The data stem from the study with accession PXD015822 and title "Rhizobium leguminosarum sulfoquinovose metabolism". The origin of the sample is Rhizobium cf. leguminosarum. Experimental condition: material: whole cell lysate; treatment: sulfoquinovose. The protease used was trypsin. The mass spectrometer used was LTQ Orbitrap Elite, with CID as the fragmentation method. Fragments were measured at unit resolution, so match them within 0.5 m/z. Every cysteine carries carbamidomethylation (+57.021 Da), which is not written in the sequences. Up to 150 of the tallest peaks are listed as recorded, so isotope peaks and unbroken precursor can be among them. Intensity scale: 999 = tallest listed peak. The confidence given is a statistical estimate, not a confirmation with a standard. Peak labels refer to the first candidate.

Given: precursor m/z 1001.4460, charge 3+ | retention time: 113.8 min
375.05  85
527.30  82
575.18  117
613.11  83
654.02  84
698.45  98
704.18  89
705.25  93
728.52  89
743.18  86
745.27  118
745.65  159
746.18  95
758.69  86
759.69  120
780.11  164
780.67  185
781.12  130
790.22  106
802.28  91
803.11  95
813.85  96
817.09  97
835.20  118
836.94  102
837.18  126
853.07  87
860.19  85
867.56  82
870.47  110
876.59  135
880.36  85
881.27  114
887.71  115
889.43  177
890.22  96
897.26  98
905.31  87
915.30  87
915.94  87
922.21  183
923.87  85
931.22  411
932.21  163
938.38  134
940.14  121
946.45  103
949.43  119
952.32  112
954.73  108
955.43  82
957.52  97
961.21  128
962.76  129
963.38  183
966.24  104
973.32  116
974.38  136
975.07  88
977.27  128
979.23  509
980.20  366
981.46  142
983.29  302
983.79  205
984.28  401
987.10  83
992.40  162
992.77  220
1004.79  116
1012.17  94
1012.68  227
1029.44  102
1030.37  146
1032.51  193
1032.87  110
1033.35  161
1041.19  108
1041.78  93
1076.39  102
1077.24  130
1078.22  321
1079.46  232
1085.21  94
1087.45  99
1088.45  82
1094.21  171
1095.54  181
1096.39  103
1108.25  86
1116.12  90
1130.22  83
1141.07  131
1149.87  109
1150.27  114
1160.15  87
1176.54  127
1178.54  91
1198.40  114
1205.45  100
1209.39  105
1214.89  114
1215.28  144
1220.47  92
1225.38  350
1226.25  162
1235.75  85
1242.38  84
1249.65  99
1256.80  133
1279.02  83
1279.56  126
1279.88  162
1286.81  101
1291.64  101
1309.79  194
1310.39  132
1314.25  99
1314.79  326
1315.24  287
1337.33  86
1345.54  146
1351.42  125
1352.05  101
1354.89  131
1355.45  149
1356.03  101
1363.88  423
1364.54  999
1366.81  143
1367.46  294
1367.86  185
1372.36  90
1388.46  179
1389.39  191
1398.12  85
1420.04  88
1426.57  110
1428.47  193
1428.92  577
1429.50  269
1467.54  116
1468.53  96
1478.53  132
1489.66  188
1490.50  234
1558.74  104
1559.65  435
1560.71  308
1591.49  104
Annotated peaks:
375.05,y3
575.18,y5
704.18,y6
835.20,y7
889.43,b16++
922.21,y8
952.32,y17++
962.76,b17++
979.23,y9
980.20,y9 13C
1078.22,y10
1149.87,b21++
1225.38,y11
1226.25,y11 13C
1279.02,b23++
1314.79,b24++
1364.54,b25++
1388.46,y12
1389.39,y12 13C
1428.92,b26++
1467.54,b14
1468.53,b14 13C
Top hit: GLVN[Deamidated]GEYDHLPEAAFYM[Oxidation]VGSMEEAVEK
How sure: more likely than not
Also possible: GLVN[Deamidated]GEYDHLPEAAFYMVGSM[Oxidation]EEAVEK [less likely]